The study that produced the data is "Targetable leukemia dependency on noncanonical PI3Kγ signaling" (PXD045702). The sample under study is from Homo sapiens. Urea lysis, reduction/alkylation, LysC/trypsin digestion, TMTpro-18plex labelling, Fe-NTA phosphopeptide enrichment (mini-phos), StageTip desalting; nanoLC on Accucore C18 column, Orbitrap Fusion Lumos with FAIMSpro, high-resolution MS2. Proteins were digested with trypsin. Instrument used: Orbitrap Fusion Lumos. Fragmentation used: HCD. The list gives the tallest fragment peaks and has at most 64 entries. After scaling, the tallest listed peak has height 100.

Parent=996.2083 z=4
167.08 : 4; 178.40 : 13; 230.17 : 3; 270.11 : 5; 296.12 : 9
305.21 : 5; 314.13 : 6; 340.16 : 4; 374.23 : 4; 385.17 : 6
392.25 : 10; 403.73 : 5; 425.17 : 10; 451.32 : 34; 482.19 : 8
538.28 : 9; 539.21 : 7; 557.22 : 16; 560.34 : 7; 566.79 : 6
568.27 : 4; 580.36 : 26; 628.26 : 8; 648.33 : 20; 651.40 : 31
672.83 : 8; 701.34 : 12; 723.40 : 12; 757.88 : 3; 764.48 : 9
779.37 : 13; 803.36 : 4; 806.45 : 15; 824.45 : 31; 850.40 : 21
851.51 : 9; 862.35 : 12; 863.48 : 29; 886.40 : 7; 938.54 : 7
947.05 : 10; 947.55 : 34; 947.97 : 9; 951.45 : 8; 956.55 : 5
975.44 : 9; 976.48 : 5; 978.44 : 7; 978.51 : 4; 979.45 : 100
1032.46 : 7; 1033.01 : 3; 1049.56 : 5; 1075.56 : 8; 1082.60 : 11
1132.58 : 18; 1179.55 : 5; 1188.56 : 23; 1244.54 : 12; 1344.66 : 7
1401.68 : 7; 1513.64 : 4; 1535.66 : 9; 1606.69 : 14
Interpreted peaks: 451.32 = y1, 580.36 = y2, 806.45 = y4, 403.73 = y4²⁺, 863.48 = y5, 978.51 = y6, 1075.56 = y7, 538.28 = y7²⁺, 1132.58 = y8, 566.79 = y8²⁺, 1344.66 = y10, 672.83 = y10²⁺, 1401.68 = y11, 701.34 = y11²⁺, 757.88 = y12²⁺, 947.97 = y16²⁺, 976.48 = y17²⁺, 1188.56 = y21²⁺, 648.33 = b5, 779.37 = b6, 850.40 = b7, 979.45 = b8, 1535.66 = b14, 1606.69 = b15, 1179.55 = y21-H2O²⁺, 951.45 = a8, 270.11 = internal DGP, 296.12 = internal EPS-H2O, 314.13 = internal EPS, 385.17 = internal AEPS, 425.17 = internal PPDD, 482.19 = internal PPDDG, 539.21 = internal PDGPDG, 557.22 = internal PSEAGD, 305.21 = whole tag
Match: [TMTpro]-GGGGDMAEPSEAGDAPPDDGPPGELGPDGPDGPEEK[TMTpro] (prob. 0.99)
PTMs: a TMTpro tag on the N-terminus and a TMTpro tag on K36
Mass error: +1.3 ppm
Share of listed intensity explained: 63%
Bonds covered: 18 of 35
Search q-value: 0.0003
Protein: U1 small nuclear ribonucleoprotein 70 kDa (SNRNP70, P08621)
Observed mass: 3980.804 Da